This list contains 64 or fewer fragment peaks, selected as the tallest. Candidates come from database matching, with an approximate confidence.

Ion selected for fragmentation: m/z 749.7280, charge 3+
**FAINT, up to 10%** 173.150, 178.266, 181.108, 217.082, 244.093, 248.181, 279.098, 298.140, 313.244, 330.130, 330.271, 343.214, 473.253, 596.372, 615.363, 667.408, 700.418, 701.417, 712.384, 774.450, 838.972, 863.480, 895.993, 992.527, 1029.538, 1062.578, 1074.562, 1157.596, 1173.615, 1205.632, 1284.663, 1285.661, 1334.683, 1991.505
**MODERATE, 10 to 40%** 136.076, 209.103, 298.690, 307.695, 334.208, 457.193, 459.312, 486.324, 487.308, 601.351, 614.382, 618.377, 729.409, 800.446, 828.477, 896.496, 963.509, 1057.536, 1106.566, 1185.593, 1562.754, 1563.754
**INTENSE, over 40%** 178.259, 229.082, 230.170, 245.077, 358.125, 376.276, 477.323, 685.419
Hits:
- [Acetyl]-ADEVNEK[TMT6plex]QVYDAHTK[TMT6plex] (very strong, 99%)
Modified residues: acetylation on the N-terminus, a TMT 6/10/11-plex tag on K7 and a TMT 6/10/11-plex tag on K15
Chemical formula: C92[13C]8H157N23[15N]2O33
Theoretical neutral mass: 2246.1585 Da
Bonds covered: 13 of 14
Organism: Cricetulus griseus
Measured neutral mass: 2246.162 Da
Assigned peaks:
m/z 136.076: immonium Y
m/z 181.108: AH-CO internal
m/z 209.103: AH internal
m/z 217.082: DE-CO internal
m/z 229.082: b2
m/z 230.170: cleaved tag
m/z 244.093: NE internal
m/z 245.077: DE internal
m/z 279.098: YD internal
m/z 298.690: y3-H2O++
m/z 307.695: y3++
m/z 330.130: a3
m/z 334.208: y4-H2O++
m/z 343.214: y4++
m/z 358.125: b3
m/z 376.276: y1
m/z 457.193: b4
m/z 459.312: y2-H2O
m/z 473.253: y6-H2O++
m/z 477.323: y2
m/z 486.324: K[TMT6plex]Q internal
m/z 487.308: EK[TMT6plex] internal
m/z 596.372: y3-H2O
m/z 601.351: NEK[TMT6plex] internal
m/z 614.382: y3
m/z 615.363: EK[TMT6plex]Q internal
m/z 667.408: y4-H2O
m/z 685.419: y4
m/z 700.418: VNEK[TMT6plex] internal
m/z 729.409: NEK[TMT6plex]Q internal
m/z 774.450: y9++
m/z 800.446: y5
m/z 838.972: y10++
m/z 895.993: y11++
m/z 896.496: y11++ M+1
m/z 963.509: y6
m/z 1029.538: a7
m/z 1057.536: b7
m/z 1062.578: y7
m/z 1157.596: a8
m/z 1173.615: y8-NH3
m/z 1185.593: b8
m/z 1284.663: b9
m/z 1285.661: b9 M+1
m/z 1562.754: b11
m/z 1563.754: b11 M+1

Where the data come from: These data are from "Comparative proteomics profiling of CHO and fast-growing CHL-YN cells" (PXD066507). Sample organism: Cricetulus griseus. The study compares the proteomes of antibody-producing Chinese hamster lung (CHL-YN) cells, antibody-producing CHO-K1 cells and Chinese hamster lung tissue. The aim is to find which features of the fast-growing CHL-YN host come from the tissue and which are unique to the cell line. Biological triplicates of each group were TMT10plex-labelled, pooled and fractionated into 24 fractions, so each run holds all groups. Proteins were cut into peptides with trypsin. MS/MS on Orbitrap Fusion Lumos, fragmentation by HCD.